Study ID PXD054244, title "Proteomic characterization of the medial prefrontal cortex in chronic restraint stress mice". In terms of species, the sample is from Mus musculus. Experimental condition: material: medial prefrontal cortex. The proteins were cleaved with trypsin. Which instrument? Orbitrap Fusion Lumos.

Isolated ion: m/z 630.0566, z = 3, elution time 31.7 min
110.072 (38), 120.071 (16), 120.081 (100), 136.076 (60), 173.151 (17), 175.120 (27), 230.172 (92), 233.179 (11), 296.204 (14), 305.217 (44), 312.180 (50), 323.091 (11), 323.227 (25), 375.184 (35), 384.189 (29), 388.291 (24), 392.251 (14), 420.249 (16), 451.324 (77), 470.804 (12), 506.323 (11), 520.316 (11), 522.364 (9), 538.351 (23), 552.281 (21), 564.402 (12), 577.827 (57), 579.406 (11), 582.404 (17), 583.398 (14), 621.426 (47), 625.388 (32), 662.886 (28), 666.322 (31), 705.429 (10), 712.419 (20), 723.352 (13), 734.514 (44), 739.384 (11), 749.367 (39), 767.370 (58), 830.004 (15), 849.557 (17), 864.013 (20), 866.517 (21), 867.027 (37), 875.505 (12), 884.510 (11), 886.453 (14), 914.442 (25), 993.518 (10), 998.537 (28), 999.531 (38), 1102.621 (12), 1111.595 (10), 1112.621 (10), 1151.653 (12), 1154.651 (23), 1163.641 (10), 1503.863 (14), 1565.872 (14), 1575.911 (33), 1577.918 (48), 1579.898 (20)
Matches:
1. [TMTpro]-K[TMTpro]C[Carbamidomethyl]AADLGLK[TMTpro] (99%)
PTMs: a TMTpro tag on the N-terminus, a TMTpro tag on K1, carbamidomethylation on C2 and a TMTpro tag on K9; Molecular formula: C65[13C]21H149N15[15N]6O22S; Calculated mass: 1887.1433 Da; Intensity explained: 21%; Source protein: Adenosine 5'-monophosphoramidase HINT1 (Hint1, P70349); Residues: 83-91; Protein's organism: Mus musculus; Precursor neutral mass: 1887.148 Da
Explained peaks: {"y1": 451.324, "b5^2+": 577.827, "y3": 621.426, "whole tag": 305.217, "y4": 734.514, "b7^2+": 662.886, "b5": 1154.651, "y8": 1151.653, "y2": 564.402, "b4^2+": 520.316}